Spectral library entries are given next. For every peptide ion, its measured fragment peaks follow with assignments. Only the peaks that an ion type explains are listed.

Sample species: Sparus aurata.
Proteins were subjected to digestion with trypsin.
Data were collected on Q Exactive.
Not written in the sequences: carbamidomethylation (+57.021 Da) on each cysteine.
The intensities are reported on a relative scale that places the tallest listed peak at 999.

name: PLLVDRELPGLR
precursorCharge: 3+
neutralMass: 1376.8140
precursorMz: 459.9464
* 102.055		91 "E immonium"
* 112.087		20 "R-NH3 immonium"
* 155.081		25 "int PG"
* 158.092		38 "y1-NH3"
* 175.118		207 "y1"
* 183.148		508 "a2"
* 185.164		58 "int LV-CO"
* 199.179		55 "int LL-CO"
* 211.143		188 "b2"
* 213.158		19 "int LV"
* 215.138		44 "int EL-CO"
* 221.641		24 "y4²⁺"
* 227.174		39 "int LL"
* 243.133		53 "int EL"
* 268.164		22 "int LPG"
* 324.226		20 "b3"
* 345.223		16 "y3"
* 412.238		17 "b7²⁺"
* 420.754		160 "y7²⁺"
* 425.248		59 "y4-NH3"
* 442.275		123 "y4"
* 478.267		45 "y8²⁺"
* 519.290		12 "y9-NH3²⁺"
* 527.801		221 "y9²⁺"
* 555.359		53 "y5"
* 575.336		16 "y10-H2O²⁺"
* 575.831		23 "y10-NH3²⁺"
* 584.343		999 "y10²⁺"
* 631.879		23 "y11-H2O²⁺"
* 640.884		794 "y11²⁺"
* 684.401		38 "y6"
* 823.469		23 "b7"
* 938.499		61 "y8-NH3"
* 1037.568		30 "y9-NH3"
END
Confidence: 99%

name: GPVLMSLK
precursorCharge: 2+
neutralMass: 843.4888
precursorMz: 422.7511
* 60.045		36 "S immonium"
* 70.066		622 "P immonium"
* 72.081		297 "V immonium"
* 84.081		327 "K-NH3 immonium"
* 86.097		999 "L/I immonium"
* 101.107		25 "K immonium"
* 104.053		31 "M immonium"
* 127.086		306 "a2"
* 129.102		304 "y1-H2O"
* 130.086		163 "y1-NH3"
* 147.112		291 "y1"
* 155.081		343 "b2"
* 169.133		74 "int PV-CO"
* 173.128		28 "int SL-CO"
* 185.164		19 "int VL-CO"
* 197.128		42 "int PV"
* 201.122		38 "int SL"
* 213.159		29 "int VL"
* 226.154		51 "a3"
* 245.131		19 "int LM"
* 254.148		65 "b3"
* 260.195		61 "y2"
* 314.152		32 "int LMS-H2O"
* 332.162		31 "int LMS"
* 347.227		65 "y3"
* 394.239		41 "y7²⁺"
* 478.267		77 "y4"
* 498.269		20 "b5"
* 591.350		127 "y5"
* 690.417		87 "y6"
END
Confidence: 99%

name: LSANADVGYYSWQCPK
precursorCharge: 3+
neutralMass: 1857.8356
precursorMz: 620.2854
* 129.102		162 "y1-H2O"
* 130.086		104 "y1-NH3"
* 136.075		999 "Y immonium"
* 147.112		188 "y1"
* 157.096		20 "int VG"
* 159.091		130 "W immonium"
* 173.128		56 "a2"
* 183.112		36 "b2-H2O"
* 186.087		55 "int AN"
* 201.122		70 "b2"
* 223.107		36 "int YS-CO"
* 226.154		27 "y2-H2O"
* 244.164		98 "y2"
* 246.123		31 "int SW-CO"
* 251.101		25 "int YS"
* 254.148		25 "b3-H2O"
* 274.117		40 "int SW"
* 289.095		21 "int QC"
* 301.113		27 "int NAD"
* 315.144		24 "int WQ"
* 344.156		20 "int SANA"
* 372.151		24 "int ANAD"
* 387.165		20 "y3-NH3"
* 404.194		142 "y3"
* 457.242		55 "b5"
* 475.174		26 "int WQC"
* 514.240		39 "y4-H2O"
* 515.225		50 "y4-NH3"
* 532.251		94 "y4"
* 562.206		18 "int SWQC"
* 572.263		43 "b6"
* 710.339		18 "b8-H2O"
* 718.330		116 "y5"
* 728.354		46 "b8"
* 785.831		20 "y13-NH3²⁺"
* 805.362		248 "y6"
* 891.418		28 "b9"
* 968.424		82 "y7"
* 1131.488		18 "y8"
* 1188.510		27 "y9"
END
Confidence: 99%

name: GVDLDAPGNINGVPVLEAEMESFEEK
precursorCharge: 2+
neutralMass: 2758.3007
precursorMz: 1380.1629
* 226.117		62 "int APG"
* 258.144		95 "y2-H2O"
* 269.123		182 "int PGN"
* 271.139		50 "int NGV"
* 272.122		102 "b3"
* 310.211		59 "int PVL"
* 314.171		48 "int LEA"
* 341.143		50 "int DAPG"
* 344.144		40 "int DLD"
* 382.208		155 "int PGNI"
* 553.268		65 "int PGNING"
* 639.295		110 "y5"
* 768.341		86 "y6"
* 899.379		63 "y7"
* 952.470		60 "b10"
* 1095.022		155 "y20²⁺"
* 1099.456		64 "y9"
* 1205.580		71 "b13-NH3"
* 1222.593		59 "b13"
* 1228.508		60 "y10"
* 1341.582		98 "y11"
* 1519.706		66 "y13-H2O"
* 1520.718		98 "y13-H2O isotope"
* 1537.700		999 "y13"
* 1636.774		75 "y14"
* 1693.781		88 "y15"
* 1694.787		119 "y15 isotope"
* 1790.804		68 "y16-NH3"
* 1807.827		125 "y16"
* 1808.830		172 "y16 isotope"
* 1920.917		64 "y17"
* 2171.992		64 "y20-NH3"
* 2189.020		85 "y20"
* 2190.019		149 "b22-H2O"
END
Confidence: 99%

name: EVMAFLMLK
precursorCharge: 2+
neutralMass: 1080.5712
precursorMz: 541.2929
* 84.045		124 "E-H2O immonium"
* 84.081		175 "K-NH3 immonium"
* 86.097		999 "L/I immonium"
* 102.055		137 "a1"
* 104.053		587 "M immonium"
* 120.081		290 "F immonium"
* 129.102		233 "y1-H2O"
* 130.086		123 "y1-NH3"
* 147.112		222 "y1"
* 175.090		53 "int MA-CO"
* 191.118		24 "int AF-CO"
* 201.123		530 "a2"
* 203.084		61 "int MA"
* 211.107		54 "b2-H2O"
* 217.136		42 "int LM-CO"
* 219.112		42 "int AF"
* 229.118		142 "b2"
* 233.164		30 "int FL-CO"
* 242.186		25 "y2-H2O"
* 245.131		44 "int LM"
* 260.196		145 "y2"
* 261.159		60 "int FL"
* 332.195		97 "int AFL"
* 342.147		150 "b3-H2O"
* 350.151		74 "int MAF"
* 391.235		122 "y3"
* 392.200		52 "int FLM"
* 413.183		64 "b4-H2O"
* 463.236		90 "int MAFL"
* 504.321		109 "y4"
* 651.387		130 "y5"
* 722.424		179 "y6"
* 853.463		103 "y7"
END
Confidence: 99%

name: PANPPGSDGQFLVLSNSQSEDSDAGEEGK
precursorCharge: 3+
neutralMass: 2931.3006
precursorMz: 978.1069
* 204.133		525 "y2"
* 283.139		510 "b3"
* 315.164		298 "y3-H2O"
* 333.174		218 "y3"
* 380.191		200 "b4"
* 462.216		177 "y4"
* 519.240		442 "y5"
* 590.276		760 "y6"
* 660.762		176 "y13-H2O²⁺"
* 705.302		251 "y7"
* 792.333		512 "y8"
* 904.370		226 "b10-NH3"
* 907.359		677 "y9"
* 921.400		837 "b10"
* 1036.397		411 "y10"
* 1051.444		312 "b11-NH3"
* 1068.467		828 "b11"
* 1123.432		999 "y11"
* 1164.530		346 "b12-NH3"
* 1181.549		793 "b12"
* 1234.460		353 "y12-NH3"
* 1280.617		487 "b13"
* 1452.561		194 "y14"
* 1522.557		360 "y15-NH3"
* 1539.589		641 "y15"
END
Confidence: 99%